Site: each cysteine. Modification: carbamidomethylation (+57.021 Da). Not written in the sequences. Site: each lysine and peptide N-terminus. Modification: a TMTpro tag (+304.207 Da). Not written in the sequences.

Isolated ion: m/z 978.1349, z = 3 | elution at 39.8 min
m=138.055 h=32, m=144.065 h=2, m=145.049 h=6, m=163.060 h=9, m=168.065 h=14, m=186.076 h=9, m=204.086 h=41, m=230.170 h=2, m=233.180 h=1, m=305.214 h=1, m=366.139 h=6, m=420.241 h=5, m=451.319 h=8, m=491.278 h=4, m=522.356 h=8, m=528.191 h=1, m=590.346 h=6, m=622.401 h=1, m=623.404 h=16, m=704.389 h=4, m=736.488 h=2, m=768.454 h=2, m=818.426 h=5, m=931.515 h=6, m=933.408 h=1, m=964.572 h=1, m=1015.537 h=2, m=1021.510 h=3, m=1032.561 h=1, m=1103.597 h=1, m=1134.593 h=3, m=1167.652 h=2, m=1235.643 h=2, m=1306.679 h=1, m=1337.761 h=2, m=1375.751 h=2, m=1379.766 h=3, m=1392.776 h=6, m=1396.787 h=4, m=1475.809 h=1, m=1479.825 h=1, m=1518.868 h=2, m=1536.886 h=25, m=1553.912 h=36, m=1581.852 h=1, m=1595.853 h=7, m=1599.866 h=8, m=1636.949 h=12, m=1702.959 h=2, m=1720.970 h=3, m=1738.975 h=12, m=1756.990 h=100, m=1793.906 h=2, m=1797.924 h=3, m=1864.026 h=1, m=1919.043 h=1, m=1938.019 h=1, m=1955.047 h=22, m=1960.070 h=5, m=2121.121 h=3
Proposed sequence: DAVNN[Glycan:HexNAc2Hex6]ITAK
Confidence: fairly high
Formula: C107[13C]14H204N16[15N]4O61 | Mass error: +0.1 ppm | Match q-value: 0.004 | Source protein: Voltage-dependent calcium channel subunit alpha-2/delta-1 (Cacna2d1, P54290) | Location: 319-327 | Measured neutral mass: 2931.383 Da | Stretches of unproven order: none
Ions assigned: 1756.990 is Y1, 204.086 is oxonium HexNAc, 1553.912 is Y0, 138.055 is oxonium HexNAc fragment, 623.404 is y3, 168.065 is oxonium HexNAc-2H2O, 186.076 is oxonium HexNAc-H2O, 522.356 is y2, 451.319 is y1, 366.139 is oxonium HexHexNAc, 931.515 is b6, 590.346 is b3, 1960.070 is Y2, 818.426 is b5, 420.241 is b1, 704.389 is b4, 491.278 is b2, 144.065 is oxonium HexNAc fragment, 736.488 is y4, 1015.537 is b7-NH3, 1032.561 is b7, 305.214 is intact tag, 528.191 is oxonium Hex2HexNAc, 964.572 is y6, 1103.597 is b8

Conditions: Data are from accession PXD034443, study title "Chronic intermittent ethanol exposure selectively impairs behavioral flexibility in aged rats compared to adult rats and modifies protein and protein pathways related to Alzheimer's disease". The sample is from Rattus norvegicus. Recorded for this sample: material: hippocampus; time: aged (70 weeks old at start); tmt mix: ethanol gavage and water gavage rats; fraction: 23. Digestion enzyme: trypsin. MS instrument: Q Exactive HF.